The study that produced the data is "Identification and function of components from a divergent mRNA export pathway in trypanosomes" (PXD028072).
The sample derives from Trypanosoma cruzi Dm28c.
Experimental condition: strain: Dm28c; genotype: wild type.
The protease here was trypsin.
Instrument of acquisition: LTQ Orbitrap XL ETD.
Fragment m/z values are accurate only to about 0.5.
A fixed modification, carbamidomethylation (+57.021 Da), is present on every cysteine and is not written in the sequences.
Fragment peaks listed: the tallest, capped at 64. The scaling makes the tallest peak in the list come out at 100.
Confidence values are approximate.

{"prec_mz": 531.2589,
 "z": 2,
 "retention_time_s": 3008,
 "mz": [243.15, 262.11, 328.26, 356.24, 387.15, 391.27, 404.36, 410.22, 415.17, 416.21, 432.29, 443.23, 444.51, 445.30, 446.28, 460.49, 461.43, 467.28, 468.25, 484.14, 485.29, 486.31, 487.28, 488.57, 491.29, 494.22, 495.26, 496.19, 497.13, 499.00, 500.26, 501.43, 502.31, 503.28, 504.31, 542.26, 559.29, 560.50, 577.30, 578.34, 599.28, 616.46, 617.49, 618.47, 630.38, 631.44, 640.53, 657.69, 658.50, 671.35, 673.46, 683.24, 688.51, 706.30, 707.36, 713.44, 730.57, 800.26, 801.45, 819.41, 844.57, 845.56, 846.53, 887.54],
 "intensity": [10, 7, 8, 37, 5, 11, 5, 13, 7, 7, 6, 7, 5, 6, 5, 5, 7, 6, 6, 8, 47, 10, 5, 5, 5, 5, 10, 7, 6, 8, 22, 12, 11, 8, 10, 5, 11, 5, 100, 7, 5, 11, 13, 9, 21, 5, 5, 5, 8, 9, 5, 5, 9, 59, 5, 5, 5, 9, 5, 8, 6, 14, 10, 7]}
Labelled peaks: 243.15 -> b2; 328.26 -> a3; 356.24 -> b3; 391.27 -> y3; 410.22 -> y7++; 467.28 -> b4-H2O; 485.29 -> b4; 486.31 -> b4 M+1; 542.26 -> b5; 559.29 -> y5-H2O; 577.30 -> y5; 578.34 -> y5 M+1; 671.35 -> b6; 706.30 -> y6; 707.36 -> y6 M+1; 819.41 -> y7; 887.54 -> b8
Possible identities:
- EILEGESER (0.99)
Modified residues: none
Theoretical neutral mass: 1060.5037 Da
Mass error: -0.4 ppm
Intensity explained: 49%
Cleavages seen: 6 of 8
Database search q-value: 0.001
Protein match: Uncharacterized protein (TCDM_07133, V5BF74)
Position in protein: 1757-1765
Protein's organism: Trypanosoma cruzi
Residues the ladder does not order: E1-I2, S7-E8